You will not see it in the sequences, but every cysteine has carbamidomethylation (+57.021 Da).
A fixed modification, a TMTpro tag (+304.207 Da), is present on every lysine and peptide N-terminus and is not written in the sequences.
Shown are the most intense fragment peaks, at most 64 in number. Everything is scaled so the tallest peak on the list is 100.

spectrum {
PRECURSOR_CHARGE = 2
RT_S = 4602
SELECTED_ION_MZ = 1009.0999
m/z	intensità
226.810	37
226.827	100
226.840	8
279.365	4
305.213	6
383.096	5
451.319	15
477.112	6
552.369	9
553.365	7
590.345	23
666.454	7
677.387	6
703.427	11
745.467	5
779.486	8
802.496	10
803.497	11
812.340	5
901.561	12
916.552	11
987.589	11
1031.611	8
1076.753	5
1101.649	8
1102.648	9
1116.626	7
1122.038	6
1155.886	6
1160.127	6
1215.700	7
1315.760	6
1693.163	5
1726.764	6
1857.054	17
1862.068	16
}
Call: LGDIVVEAHNITK
Probability correct: 99%
Other possibilities: none in contention
Modifications: only the fixed ones | Molecular formula: C78[13C]14H155N19[15N]4O26 | Calculated monoisotopic mass: 2016.1865 Da | Intensity explained: 34% | Cleavages seen: 9 of 12 | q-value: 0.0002 | Order taken from the database: L1-D3, N10-I11
Fragment annotation:
ion	m/z
whole tag	305.21
y1	451.32
y2	552.37
b3	590.35
b4	703.43
y4	779.49
b5	802.50
b6	901.56
y5	916.55
y6	987.59
b8	1101.65
b8+i	1102.65
y7	1116.63
y8	1215.70

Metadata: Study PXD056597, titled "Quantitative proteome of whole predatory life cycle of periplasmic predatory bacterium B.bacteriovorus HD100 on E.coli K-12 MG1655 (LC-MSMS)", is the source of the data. Source organism: Bdellovibrio bacteriovorus HD100. Conditions of this sample: strain: HD100 and K-12 MG1655; material: cell pellet; genotype: wild type; medium: Ca/HEPES buffer. The peptides come from proteins digested with trypsin. Recorded on Orbitrap Fusion Lumos.